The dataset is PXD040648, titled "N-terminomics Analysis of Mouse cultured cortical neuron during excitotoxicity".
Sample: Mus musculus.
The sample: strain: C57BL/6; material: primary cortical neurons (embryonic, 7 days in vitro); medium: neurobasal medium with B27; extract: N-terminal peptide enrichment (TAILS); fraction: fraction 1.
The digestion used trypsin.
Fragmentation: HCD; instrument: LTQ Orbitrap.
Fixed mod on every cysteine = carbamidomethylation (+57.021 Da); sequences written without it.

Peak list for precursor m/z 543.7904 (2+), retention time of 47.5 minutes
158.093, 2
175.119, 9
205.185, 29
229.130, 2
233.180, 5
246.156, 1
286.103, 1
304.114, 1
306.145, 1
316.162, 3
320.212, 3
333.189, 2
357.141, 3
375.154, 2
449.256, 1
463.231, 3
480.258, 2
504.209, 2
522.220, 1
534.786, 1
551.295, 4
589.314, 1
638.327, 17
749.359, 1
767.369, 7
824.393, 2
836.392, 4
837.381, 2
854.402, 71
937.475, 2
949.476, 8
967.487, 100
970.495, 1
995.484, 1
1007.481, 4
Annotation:
y1: 175.119
y2: 246.156
y3: 333.189
y4: 480.258
y5: 551.295
y6: 638.327
y7: 767.369
y8: 854.402
y9: 967.487
b2: 233.180
b3: 320.212
b4: 449.256
y1-NH3: 158.093
y2-NH3: 229.130
y3-NH3: 316.162
y4-NH3: 463.231
y7-H2O: 749.359
y8-H2O: 836.392
y8-NH3: 837.381
y9-H2O: 949.476
b6-H2O: 589.314
a2: 205.185
p-H2O 2+: 534.786
SES-H2O internal: 286.103
SES internal: 304.114
SAF internal: 306.145
SESA internal: 375.154
Proposed sequence: [Dimethyl:2H(4)]-SISESAFSAR, probability 0.90
Mods: a deuterated dimethyl label on the N-terminus
Elemental formula: C46H71[2H]4N13O17
Share of listed intensity explained: 95%
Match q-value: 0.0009
Protein: Glypican-4 (Gpc4, P51655)
Location: 355-364
Neutral mass: 1085.566 Da
Residues whose order the peaks leave open: none